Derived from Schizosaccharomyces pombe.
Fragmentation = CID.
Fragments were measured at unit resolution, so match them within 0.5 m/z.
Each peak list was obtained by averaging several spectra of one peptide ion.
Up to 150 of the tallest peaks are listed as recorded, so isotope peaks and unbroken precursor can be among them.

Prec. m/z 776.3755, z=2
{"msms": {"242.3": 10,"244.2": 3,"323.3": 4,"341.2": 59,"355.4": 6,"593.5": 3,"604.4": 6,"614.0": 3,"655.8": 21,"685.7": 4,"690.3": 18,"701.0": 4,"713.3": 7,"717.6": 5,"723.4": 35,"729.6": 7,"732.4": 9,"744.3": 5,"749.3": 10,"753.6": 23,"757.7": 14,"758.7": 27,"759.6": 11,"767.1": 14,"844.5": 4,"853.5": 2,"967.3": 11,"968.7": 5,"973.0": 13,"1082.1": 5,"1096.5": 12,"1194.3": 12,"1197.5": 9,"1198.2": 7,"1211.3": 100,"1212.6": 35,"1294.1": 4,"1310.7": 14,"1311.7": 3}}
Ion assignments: y2 244.2; y3 341.2; y5 593.5; y6 690.3; y7 853.5; y8 967.3; y10 1197.5; y11 1310.7; y11++ 655.8; b2 242.3; b3 355.4; b9 1096.5; b10 1211.3; y3-H2O 323.3; b7-H2O 844.5; b10-NH3 1194.3; p-H2O++ 767.1; y11 13C 1311.7
Proposed peptides: {"IQIDDNYPHDPPK": "very high"}
Modified residues: none
Formula: C69H102N18O23
Bonds covered: 9 of 12
Protein's organism: Schizosaccharomyces pombe